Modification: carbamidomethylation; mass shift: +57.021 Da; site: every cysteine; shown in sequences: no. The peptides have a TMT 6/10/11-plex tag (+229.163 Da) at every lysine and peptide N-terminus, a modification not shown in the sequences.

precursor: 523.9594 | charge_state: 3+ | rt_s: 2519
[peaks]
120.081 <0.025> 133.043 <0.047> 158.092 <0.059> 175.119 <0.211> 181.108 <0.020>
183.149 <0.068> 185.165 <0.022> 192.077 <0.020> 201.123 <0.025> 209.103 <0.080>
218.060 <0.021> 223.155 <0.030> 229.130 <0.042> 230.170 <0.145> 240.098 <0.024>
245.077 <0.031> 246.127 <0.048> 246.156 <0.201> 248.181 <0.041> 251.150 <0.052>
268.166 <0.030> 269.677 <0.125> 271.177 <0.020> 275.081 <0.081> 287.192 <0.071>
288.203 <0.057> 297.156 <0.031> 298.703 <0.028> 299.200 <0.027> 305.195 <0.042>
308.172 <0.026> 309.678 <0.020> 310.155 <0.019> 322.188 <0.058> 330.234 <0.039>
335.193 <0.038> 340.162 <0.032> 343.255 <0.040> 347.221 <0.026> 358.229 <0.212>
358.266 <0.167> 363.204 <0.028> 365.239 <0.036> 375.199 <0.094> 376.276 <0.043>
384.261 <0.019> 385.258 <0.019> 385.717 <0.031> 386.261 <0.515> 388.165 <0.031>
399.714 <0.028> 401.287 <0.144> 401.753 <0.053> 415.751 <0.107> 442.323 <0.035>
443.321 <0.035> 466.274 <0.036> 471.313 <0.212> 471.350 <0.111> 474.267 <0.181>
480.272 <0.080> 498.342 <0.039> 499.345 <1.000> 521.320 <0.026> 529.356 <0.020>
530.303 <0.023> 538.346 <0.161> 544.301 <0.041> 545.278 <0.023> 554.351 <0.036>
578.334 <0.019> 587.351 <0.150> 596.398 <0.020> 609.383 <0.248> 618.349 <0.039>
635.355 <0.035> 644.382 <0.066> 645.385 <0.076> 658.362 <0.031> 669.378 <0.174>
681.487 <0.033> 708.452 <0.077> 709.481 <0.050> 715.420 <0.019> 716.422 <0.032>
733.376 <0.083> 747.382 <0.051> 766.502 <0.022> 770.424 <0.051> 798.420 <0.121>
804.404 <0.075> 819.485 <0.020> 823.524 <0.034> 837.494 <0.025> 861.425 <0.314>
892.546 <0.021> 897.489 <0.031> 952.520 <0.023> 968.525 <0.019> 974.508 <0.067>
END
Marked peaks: 175.12 (y1); 288.20 (y2); 401.29 (y3); 538.35 (y4); 269.68 (y4^2); 609.38 (y5); 305.20 (y5^2); 708.45 (y6); 837.49 (y7); 952.52 (y8); 358.23 (b1); 471.31 (b2); 618.35 (b3); 733.38 (b4); 158.09 (y1-NH3); 271.18 (y2-NH3); 384.26 (y3-NH3); 521.32 (y4-NH3); 819.49 (y7-H2O); 554.35 (b3-CH4SO); 669.38 (b4-CH4SO); 798.42 (b5-CH4SO); 897.49 (b6-CH4SO); 968.53 (b7-CH4SO); 330.23 (a1); 443.32 (a2); 308.17 (int(VAH)); 322.19 (int(AHL)); 230.17 (cleaved tag)
Peptide candidates:
1. QLM[Oxidation]DEVAHLLR [0.99]
Modifications: oxidation on M3; Theoretical neutral mass: 1568.8548 Da; Intensity explained: 33%; Bonds covered: 10 of 10; Organism: Rattus norvegicus

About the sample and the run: The sample material stems from Rattus norvegicus. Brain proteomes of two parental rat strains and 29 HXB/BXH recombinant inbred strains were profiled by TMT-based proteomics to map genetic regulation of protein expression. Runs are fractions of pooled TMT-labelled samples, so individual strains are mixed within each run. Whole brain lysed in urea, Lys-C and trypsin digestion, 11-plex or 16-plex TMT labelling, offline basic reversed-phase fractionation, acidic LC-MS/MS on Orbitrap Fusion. Conditions of this sample: material: whole brain. The digestion used trypsin. Peptides were fragmented with HCD and the spectra were recorded on Orbitrap Fusion.